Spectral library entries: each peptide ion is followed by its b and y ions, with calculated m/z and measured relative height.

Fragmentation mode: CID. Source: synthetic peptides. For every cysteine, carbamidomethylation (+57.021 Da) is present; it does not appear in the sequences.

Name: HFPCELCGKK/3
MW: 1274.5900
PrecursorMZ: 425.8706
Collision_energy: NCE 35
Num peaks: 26
147.113 8 y1
166.618 1 y3++
246.634 7 y4++
271.613 7 b4++
275.208 3 y2
285.135 37 b2
303.176 30 y5++
332.229 27 y3
336.134 12 b5++
367.697 5 y6++
382.187 10 b3
392.676 6 b6++
447.712 4 y7++
472.691 2 b7++
492.260 87 y4
496.239 100 y8++
501.202 5 b8++
542.218 22 b4
565.250 6 b9++
569.773 72 y9++
605.344 30 y5
671.261 65 b5
734.387 6 y6
784.345 13 b6
944.375 4 b7
1001.397 4 b8

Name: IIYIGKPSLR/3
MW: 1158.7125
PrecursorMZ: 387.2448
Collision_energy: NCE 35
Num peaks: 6
227.175 12 b2
329.206 3 y6++
344.723 2 b6++
467.279 100 y8++
472.288 3 y4
523.821 8 y9++

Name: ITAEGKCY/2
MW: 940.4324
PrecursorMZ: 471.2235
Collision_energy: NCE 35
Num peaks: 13
182.081 5 y1
215.139 35 b2
286.176 2 b3
342.112 6 y2
364.158 6 y6++
380.687 3 b7++
415.219 16 b4
527.228 24 y4
600.335 5 b6
656.271 17 y5
727.308 100 y6
760.366 10 b7
828.356 15 y7

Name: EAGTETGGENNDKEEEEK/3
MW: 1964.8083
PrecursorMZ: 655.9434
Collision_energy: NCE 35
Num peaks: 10
453.706 3 y7++
567.749 5 y9++
589.246 6 b6
632.270 4 y10++
689.292 58 y12++
739.816 100 y13++
804.337 44 y14++
845.837 1 b16++
854.861 1 y15++
883.372 17 y16++

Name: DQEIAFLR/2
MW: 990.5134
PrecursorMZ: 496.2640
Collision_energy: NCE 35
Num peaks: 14
175.119 6 y1
244.093 50 b2
288.203 18 y2
310.200 1 y5++
373.135 44 b3
435.271 35 y3
438.751 2 y7++
486.219 52 b4
506.309 100 y4
557.257 20 b5
619.393 57 y5
704.325 10 b6
748.435 91 y6
817.409 7 b7

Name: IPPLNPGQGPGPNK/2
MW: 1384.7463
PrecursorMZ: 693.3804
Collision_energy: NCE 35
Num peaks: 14
211.144 1 b2
308.197 2 b3
421.281 2 b4
512.283 1 y5
535.324 10 b5
569.304 3 y6
588.312 14 y12++
636.838 100 y13++
754.384 1 y8
817.457 2 b8
851.437 24 y9
965.480 8 y10
1078.564 1 y11
1175.617 26 y12

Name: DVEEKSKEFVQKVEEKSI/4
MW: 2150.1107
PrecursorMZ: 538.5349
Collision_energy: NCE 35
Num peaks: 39
215.103 6 b2
219.134 2 y2
344.145 2 b3
352.695 4 y6++
397.868 1 b10+++
408.709 2 b7++
416.742 2 y7++
440.554 1 b11+++
445.910 1 y11+++
473.188 7 b4
476.271 6 y4
480.772 16 y8++
483.252 1 b12+++
488.608 5 y12+++
516.275 6 b13+++
517.619 7 y13+++
530.306 5 y9++
560.317 7 y14+++
596.298 4 b10++
601.283 1 b5
602.304 5 b15+++
603.840 28 y10++
605.314 7 y5
645.002 10 b16+++
646.346 100 y16+++
660.328 4 b11++
668.361 6 y11++
674.013 10 b17+++
688.315 1 b6
704.383 5 y6
724.375 7 b12++
732.409 4 y12++
775.925 1 y13++
816.410 2 b7
832.477 2 y7
839.972 1 y14++
902.952 1 b15++
904.494 1 y15++
945.452 2 b8

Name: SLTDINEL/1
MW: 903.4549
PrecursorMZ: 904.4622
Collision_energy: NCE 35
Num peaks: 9
302.171 2 b3
375.187 5 y3
417.198 9 b4
488.271 4 y4
530.282 31 b5
603.298 5 y5
644.325 18 b6
704.346 21 y6
773.368 100 b7

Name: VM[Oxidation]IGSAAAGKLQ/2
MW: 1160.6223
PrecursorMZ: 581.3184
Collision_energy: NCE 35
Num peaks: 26
247.111 28 b2
260.160 19 y2
294.179 10 y6++
360.195 22 b3
373.214 11 y8++
388.255 15 y3
401.725 3 y9++
417.217 15 b4
445.277 71 y4
451.742 8 b10++
458.267 16 y10++
504.249 13 b5
508.284 27 b11++
516.314 65 y5
531.784 16 y11++
575.286 8 b6
587.351 20 y6
646.323 27 b7
658.388 31 y7
717.360 42 b8
745.420 24 y8
774.381 12 b9
802.442 52 y9
902.476 28 b10
915.526 100 y10
1015.560 67 b11

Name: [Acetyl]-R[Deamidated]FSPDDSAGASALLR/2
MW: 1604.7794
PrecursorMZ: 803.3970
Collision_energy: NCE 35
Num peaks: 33
288.203 10 y2
344.211 2 y7++
347.171 14 b2
401.287 14 y3
423.246 6 y9++
434.203 19 b3
472.324 17 y4
488.704 2 b9++
524.223 2 b10++
538.273 2 y11++
559.356 37 y5
586.799 10 y12++
603.257 2 b12++
630.393 24 y6
646.283 1 b5
687.415 18 y7
703.849 100 y14++
758.452 17 y8
761.310 14 b6
845.484 15 y9
848.342 10 b7
919.379 5 b8
960.511 8 y10
976.401 5 b9
1047.438 23 b10
1075.538 3 y11
1134.470 4 b11
1172.591 59 y12
1205.507 2 b12
1259.623 37 y13
1318.591 12 b13
1406.691 35 y14
1431.675 16 b14

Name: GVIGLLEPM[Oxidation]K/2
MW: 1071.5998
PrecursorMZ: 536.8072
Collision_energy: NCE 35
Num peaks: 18
270.181 8 b3
294.148 1 y2
317.167 5 y5++
327.203 12 b4
373.709 1 y6++
391.201 43 y3
402.220 2 y7++
440.287 53 b5
458.762 81 y8++
508.296 40 y9++
520.244 100 y4
553.371 64 b6
633.328 68 y5
682.413 38 b7
746.412 12 y6
803.433 40 y7
916.517 8 y8
926.502 16 b9

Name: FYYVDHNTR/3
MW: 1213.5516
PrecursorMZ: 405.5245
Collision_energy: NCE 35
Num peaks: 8
264.138 2 y4++
311.139 12 b2
321.651 3 y5++
371.186 5 y6++
390.210 2 y3
452.717 100 y7++
534.249 16 y8++
642.295 3 y5

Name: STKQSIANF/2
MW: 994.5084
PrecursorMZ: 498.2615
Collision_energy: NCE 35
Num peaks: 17
166.086 27 y1
189.087 12 b2
280.129 62 y2
317.182 12 b3
351.166 69 y3
358.701 8 b7++
415.722 96 b8++
445.241 58 b4
454.745 8 y8++
464.250 27 y4
532.273 19 b5
551.282 12 y5
645.357 100 b6
679.341 15 y6
716.394 77 b7
807.436 42 y7
830.437 50 b8